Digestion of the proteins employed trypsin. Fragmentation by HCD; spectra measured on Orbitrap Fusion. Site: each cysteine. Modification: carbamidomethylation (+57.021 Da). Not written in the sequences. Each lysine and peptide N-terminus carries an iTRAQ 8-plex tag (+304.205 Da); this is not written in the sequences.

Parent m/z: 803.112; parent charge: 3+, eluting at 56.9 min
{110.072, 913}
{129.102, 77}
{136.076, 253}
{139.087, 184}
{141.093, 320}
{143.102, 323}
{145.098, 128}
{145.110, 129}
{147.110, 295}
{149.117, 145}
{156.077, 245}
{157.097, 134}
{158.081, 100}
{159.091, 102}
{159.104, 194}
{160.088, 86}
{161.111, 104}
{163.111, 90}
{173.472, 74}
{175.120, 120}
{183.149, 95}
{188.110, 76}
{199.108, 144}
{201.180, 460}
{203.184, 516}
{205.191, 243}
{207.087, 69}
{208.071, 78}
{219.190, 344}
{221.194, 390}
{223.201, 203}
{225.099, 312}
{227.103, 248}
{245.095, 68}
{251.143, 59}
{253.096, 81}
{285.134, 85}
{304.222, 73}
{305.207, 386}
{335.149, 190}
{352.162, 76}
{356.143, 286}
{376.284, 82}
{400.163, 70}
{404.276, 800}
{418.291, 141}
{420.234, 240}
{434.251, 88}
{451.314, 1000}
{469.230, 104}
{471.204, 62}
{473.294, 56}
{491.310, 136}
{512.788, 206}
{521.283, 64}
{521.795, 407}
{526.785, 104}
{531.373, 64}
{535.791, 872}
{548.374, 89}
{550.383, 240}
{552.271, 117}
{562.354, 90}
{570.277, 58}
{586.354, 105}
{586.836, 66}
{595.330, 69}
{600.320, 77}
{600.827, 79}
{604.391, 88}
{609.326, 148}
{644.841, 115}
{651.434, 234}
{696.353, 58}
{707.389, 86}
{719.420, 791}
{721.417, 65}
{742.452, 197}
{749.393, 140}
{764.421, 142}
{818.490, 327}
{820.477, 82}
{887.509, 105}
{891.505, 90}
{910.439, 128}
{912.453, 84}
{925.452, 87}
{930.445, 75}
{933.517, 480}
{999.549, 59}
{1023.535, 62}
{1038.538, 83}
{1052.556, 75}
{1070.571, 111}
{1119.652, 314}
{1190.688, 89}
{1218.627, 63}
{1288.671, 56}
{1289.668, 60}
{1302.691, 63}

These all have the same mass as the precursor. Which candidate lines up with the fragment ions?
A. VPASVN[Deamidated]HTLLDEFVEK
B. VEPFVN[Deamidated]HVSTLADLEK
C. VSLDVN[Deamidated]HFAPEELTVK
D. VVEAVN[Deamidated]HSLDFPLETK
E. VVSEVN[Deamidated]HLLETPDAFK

Choice C (VSLDVN[Deamidated]HFAPEELTVK). b and y ions matched to peaks: 4 for A, 2 for B, 16 for C, 2 for D and 7 for E.

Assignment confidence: confident, 99%
Assignments:
110.072  immonium H
352.162  VN[Deamidated]H internal
356.143  PEE internal
376.284  a1
404.276  b1
451.314  y1
473.294  b2-18
491.310  b2
526.785  b7-18^2
535.791  b7^2
550.383  y2
570.277  PEELT internal
586.836  y8-18^2
600.320  b8-18^2
600.827  b8-18^2 isotope
604.391  b3
609.326  b8^2
644.841  b9^2
651.434  y3
719.420  b4
818.490  b5
933.517  b6
1052.556  b7-18
1070.571  b7
1119.652  y7
1190.688  y8
1288.671  b9
1289.668  b9 isotope